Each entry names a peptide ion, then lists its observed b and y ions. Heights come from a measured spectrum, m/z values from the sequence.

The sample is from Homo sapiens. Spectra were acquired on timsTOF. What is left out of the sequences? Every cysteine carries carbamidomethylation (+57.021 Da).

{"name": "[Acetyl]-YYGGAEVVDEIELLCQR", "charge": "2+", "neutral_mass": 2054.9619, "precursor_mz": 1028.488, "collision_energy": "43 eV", "peakList": [[303.18, 749, "y2"], [369.14, 638, "b2"], [426.17, 796, "b3"], [463.21, 389, "y3"], [554.22, 287, "b5"], [689.38, 999, "y5"], [782.34, 833, "b7"], [881.40, 574, "b8"], [996.43, 398, "b9"], [1125.47, 574, "b10"], [1175.57, 444, "y9"], [1238.56, 916, "b11"], [1274.64, 509, "y10"]]}

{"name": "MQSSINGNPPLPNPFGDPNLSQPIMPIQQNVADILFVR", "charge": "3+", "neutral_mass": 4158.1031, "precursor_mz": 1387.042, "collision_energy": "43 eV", "peakList": [[421.26, 999, "y3"], [547.25, 819, "b5"], [647.42, 776, "y5"], [756.93, 776, "y13^2"], [762.45, 701, "y6"], [822.45, 872, "y14^2"], [833.49, 924, "y7"], [927.52, 489, "y16^2"], [1139.55, 691, "b11"], [1302.72, 468, "y11"], [1405.24, 468, "y25^2"], [1510.79, 648, "y27^2"], [1594.77, 202, "b15"], [1664.38, 393, "y30^2"]]}

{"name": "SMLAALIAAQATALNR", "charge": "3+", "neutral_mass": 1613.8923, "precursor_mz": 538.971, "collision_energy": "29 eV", "peakList": [[219.08, 343, "b2"], [289.16, 307, "y2"], [332.16, 119, "b3"], [402.25, 349, "y3"], [403.20, 438, "b4"], [458.25, 262, "y9^2"], [473.28, 161, "y4"], [474.24, 301, "b5"], [574.33, 409, "y5"], [587.32, 134, "b6"], [645.37, 999, "y6"], [700.41, 164, "b7"], [771.44, 262, "b8"], [773.43, 212, "y7"], [842.48, 307, "b9"], [844.46, 465, "y8"], [915.50, 206, "y9"], [1028.58, 349, "y10"], [1041.58, 113, "b11"]]}

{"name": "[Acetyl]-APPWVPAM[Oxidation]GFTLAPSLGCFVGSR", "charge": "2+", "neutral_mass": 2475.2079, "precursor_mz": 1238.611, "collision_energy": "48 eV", "peakList": [[319.17, 999, "y3"], [782.36, 470, "y7"], [1079.53, 242, "y10"], [1112.52, 654, "b10"], [1150.57, 426, "y11"], [1263.65, 419, "y12"], [1326.66, 338, "b12"], [1364.70, 382, "y13"], [1568.79, 264, "y15"]]}

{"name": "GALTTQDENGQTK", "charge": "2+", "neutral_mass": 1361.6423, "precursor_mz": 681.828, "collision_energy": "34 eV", "peakList": [[242.15, 622, "b3"], [248.16, 893, "y2"], [343.20, 835, "b4"], [433.24, 999, "y4"], [444.25, 663, "b5"], [547.28, 647, "y5"], [676.33, 475, "y6"], [687.33, 606, "b7"], [791.35, 377, "y7"], [816.37, 893, "b8"], [919.41, 475, "y8"], [987.44, 426, "b10"], [1020.46, 852, "y9"], [1115.50, 631, "b11"], [1121.51, 704, "y10"], [1234.59, 631, "y11"]]}

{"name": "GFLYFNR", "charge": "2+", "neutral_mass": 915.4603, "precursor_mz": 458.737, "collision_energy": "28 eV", "peakList": [[289.16, 242, "y2"], [318.18, 113, "b3"], [436.23, 682, "y3"], [599.29, 999, "y4"], [712.38, 982, "y5"]]}